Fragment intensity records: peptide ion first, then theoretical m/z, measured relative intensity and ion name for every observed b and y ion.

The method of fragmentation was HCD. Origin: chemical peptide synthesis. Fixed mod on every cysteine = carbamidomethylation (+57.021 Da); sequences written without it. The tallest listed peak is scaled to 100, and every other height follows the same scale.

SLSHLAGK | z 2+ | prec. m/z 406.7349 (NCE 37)
```text
147.11: 46 (y1)
201.12: 46 (b2)
204.13: 87 (y2)
263.16: 36 (y5^2)
275.17: 83 (y3)
288.16: 2 (b3)
306.68: 26 (y6^2)
363.22: 5 (y7^2)
388.26: 100 (y4)
425.21: 27 (b4)
525.31: 29 (y5)
538.30: 9 (b5)
609.34: 2 (b6)
612.35: 69 (y6)
725.43: 2 (y7)
```

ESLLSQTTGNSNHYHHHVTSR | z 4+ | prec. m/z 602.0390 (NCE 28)
```text
175.12: 4 (y1)
217.08: 15 (b2)
300.17: 4 (y5^2)
330.17: 11 (b3)
368.70: 5 (y6^2)
515.91: 6 (y13^3)
549.59: 12 (y14^3)
583.27: 46 (y15^3)
599.33: 5 (y5)
625.96: 19 (y16^3)
654.97: 100 (y17^3)
687.82: 6 (y11^2)
692.66: 33 (y18^3)
730.36: 14 (y19^3)
773.36: 20 (y13^2)
823.88: 29 (y14^2)
874.40: 40 (y15^2)
938.43: 5 (y16^2)
981.95: 8 (y17^2)
```

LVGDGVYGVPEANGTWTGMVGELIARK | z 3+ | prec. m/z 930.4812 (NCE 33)
```text
147.11: 8 (y1)
213.16: 27 (b2)
270.18: 14 (b3)
303.21: 8 (y2)
374.25: 17 (y3)
385.21: 12 (b4)
393.75: 2 (y7^2)
442.23: 18 (b5)
487.34: 8 (y4)
541.30: 10 (b6)
587.83: 3 (y11^2)
600.42: 14 (y5)
680.87: 4 (y12^2)
704.36: 5 (b7)
729.46: 3 (y6)
759.91: 3 (y14^2)
761.38: 7 (b8)
786.48: 37 (y7)
816.93: 5 (y15^2)
852.45: 11 (y16^2)
860.45: 10 (b9)
885.55: 16 (y8)
916.97: 4 (y17^2)
957.50: 19 (b10)
965.50: 100 (y18^2)
1015.03: 5 (y19^2)
1016.59: 8 (y9)
1043.54: 10 (y20^2)
1073.61: 35 (y10)
1125.07: 13 (y21^2)
1174.66: 30 (y11)
1203.12: 2 (y23^2)
1289.14: 3 (y25^2)
1360.74: 24 (y12)
1461.79: 7 (y13)
1518.81: 10 (y14)
1632.85: 7 (y15)
1703.89: 4 (y16)
1929.99: 10 (y18)
```

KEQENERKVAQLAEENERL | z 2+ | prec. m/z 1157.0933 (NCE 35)
```text
258.14: 5 (b2)
288.20: 65 (y2)
386.20: 6 (b3)
417.25: 13 (y3)
515.25: 8 (b4)
531.29: 54 (y4)
606.82: 3 (b10^2)
629.29: 5 (b5)
660.33: 54 (y5)
670.85: 7 (b11^2)
727.39: 5 (b12^2)
758.33: 15 (b6)
762.91: 11 (b13^2)
778.43: 60 (y13^2)
789.37: 11 (y6)
827.43: 12 (b14^2)
842.95: 14 (y14^2)
860.41: 28 (y7)
891.95: 19 (b15^2)
899.97: 65 (y15^2)
914.43: 27 (b7)
948.97: 9 (b16^2)
964.50: 11 (y16^2)
973.49: 19 (y8)
1013.50: 12 (b17^2)
1028.52: 100 (y17^2)
1042.53: 16 (b8)
1091.55: 54 (b18^2)
1093.05: 15 (y18^2)
1101.55: 13 (y9)
1141.60: 10 (b9)
1172.59: 35 (y10)
1212.63: 6 (b10)
1271.66: 21 (y11)
1340.69: 5 (b11)
1399.75: 14 (y12)
```

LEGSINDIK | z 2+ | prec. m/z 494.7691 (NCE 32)
```text
147.11: 8 (y1)
243.13: 35 (b2)
260.20: 21 (y2)
300.16: 3 (b3)
301.68: 1 (y5^2)
345.20: 1 (y6^2)
375.22: 8 (y3)
387.19: 2 (b4)
489.27: 17 (y4)
602.35: 8 (y5)
614.31: 1 (b6)
689.38: 7 (y6)
746.40: 100 (y7)
875.45: 31 (y8)
```

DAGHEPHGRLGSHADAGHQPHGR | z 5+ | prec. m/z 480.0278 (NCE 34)
```text
175.12: 6 (y1)
185.10: 7 (y3^2)
187.07: 9 (b2)
232.14: 14 (y2)
233.63: 46 (y4^2)
349.17: 3 (y10^3)
366.19: 8 (y6^2)
369.20: 24 (y3)
381.15: 9 (b4)
394.70: 3 (y7^2)
430.22: 10 (y8^2)
451.21: 5 (b13^3)
466.25: 100 (y4)
474.89: 5 (b14^3)
479.22: 12 (b9^2)
487.73: 8 (y9^2)
510.19: 11 (b5)
513.23: 6 (b15^3)
523.25: 6 (y10^2)
555.92: 4 (b17^3)
594.31: 9 (y5)
597.29: 4 (y17^3)
629.65: 12 (y18^3)
663.81: 5 (y13^2)
676.32: 7 (b13^2)
711.83: 7 (b14^2)
833.38: 12 (b17^2)
```

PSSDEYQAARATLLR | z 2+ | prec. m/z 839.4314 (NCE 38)
```text
175.12: 100 (y1)
185.09: 21 (b2)
272.12: 9 (b3)
288.20: 10 (y2)
387.15: 25 (b4)
516.19: 13 (b5)
573.37: 16 (y5)
581.84: 36 (y10^2)
646.36: 89 (y11^2)
790.90: 10 (y14^2)
```

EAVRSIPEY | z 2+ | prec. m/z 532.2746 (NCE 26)
```text
182.08: 55 (y1)
201.09: 3 (b2)
300.16: 1 (b3)
311.12: 4 (y2)
328.69: 4 (b6^2)
377.22: 11 (b7^2)
408.18: 96 (y3)
432.23: 1 (y7^2)
441.74: 3 (b8^2)
456.26: 2 (b4)
521.26: 1 (y4)
543.29: 4 (b5)
656.37: 100 (b6)
753.43: 1 (b7)
764.39: 3 (y6)
863.46: 6 (y7)
882.47: 50 (b8)
934.50: 1 (y8)
```

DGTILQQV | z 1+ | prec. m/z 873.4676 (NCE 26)
```text
246.14: 56 (y2)
274.10: 17 (b3)
374.20: 67 (y3)
387.19: 52 (b4)
487.29: 66 (y4)
500.27: 72 (b5)
628.33: 86 (b6)
756.39: 100 (b7)
```

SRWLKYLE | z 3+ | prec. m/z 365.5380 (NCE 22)
```text
148.06: 70 (y1)
215.61: 6 (b3^2)
244.14: 18 (b2)
417.73: 84 (b6^2)
430.22: 20 (b3)
474.28: 100 (b7^2)
543.30: 38 (b4)
552.30: 14 (y4)
671.40: 55 (b5)
834.46: 8 (b6)
```

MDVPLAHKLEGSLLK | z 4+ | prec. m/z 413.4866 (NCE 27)
```text
147.11: 32 (y1)
247.07: 13 (b2)
260.20: 17 (y2)
342.21: 3 (y9^3)
346.14: 3 (b3)
435.93: 84 (y12^3)
443.20: 5 (b4)
460.31: 2 (y4)
468.96: 5 (y13^3)
503.28: 4 (b9^2)
507.30: 3 (y14^3)
512.81: 10 (y9^2)
517.33: 6 (y5)
548.33: 23 (y10^2)
604.87: 12 (y11^2)
646.38: 8 (y6)
653.40: 100 (y12^2)
759.46: 5 (y7)
760.45: 4 (y14^2)
887.56: 8 (y8)
1024.61: 4 (y9)
1208.74: 2 (y11)
```